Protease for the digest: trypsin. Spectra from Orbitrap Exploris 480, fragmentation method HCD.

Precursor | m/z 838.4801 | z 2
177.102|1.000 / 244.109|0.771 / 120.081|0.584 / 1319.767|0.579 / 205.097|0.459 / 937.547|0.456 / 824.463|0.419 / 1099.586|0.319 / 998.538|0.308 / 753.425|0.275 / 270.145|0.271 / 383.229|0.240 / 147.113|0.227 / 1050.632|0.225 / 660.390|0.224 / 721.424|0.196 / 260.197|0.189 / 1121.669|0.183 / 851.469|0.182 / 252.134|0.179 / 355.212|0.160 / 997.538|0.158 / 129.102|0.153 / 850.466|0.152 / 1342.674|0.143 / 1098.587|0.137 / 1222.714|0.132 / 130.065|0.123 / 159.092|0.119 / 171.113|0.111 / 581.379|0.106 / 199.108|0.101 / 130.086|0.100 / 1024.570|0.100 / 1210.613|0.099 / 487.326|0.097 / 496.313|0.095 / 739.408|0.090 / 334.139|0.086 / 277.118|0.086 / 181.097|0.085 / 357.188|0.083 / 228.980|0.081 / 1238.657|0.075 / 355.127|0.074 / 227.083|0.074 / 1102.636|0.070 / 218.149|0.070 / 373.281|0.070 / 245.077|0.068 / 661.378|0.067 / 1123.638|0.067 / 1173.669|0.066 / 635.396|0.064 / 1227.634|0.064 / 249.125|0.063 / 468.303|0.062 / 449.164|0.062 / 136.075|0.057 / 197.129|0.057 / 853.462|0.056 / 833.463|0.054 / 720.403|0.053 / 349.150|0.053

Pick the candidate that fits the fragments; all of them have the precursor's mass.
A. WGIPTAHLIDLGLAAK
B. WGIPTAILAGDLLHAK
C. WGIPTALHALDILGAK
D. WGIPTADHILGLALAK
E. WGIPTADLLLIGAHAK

B
Matched b and y ions by option: 9 for A, 15 for B, 11 for C, 10 for D and 11 for E.

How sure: 0.99
Peaks accounted for:
* 129.102 = y1-18
* 130.086 = y1-17
* 147.113 = y1
* 159.092 = imm W
* 218.149 = y2
* 244.109 = b2
* 252.134 = internal PTA-18
* 270.145 = internal PTA
* 355.212 = y3
* 357.188 = b3
* 383.229 = internal IPTA
* 496.313 = internal PTAIL
* 581.379 = y5
* 660.390 = y13^2+
* 739.408 = b7
* 753.425 = y7
* 824.463 = y8
* 937.547 = y9
* 1050.632 = y10
* 1121.669 = y11
* 1222.714 = y12
* 1319.767 = y13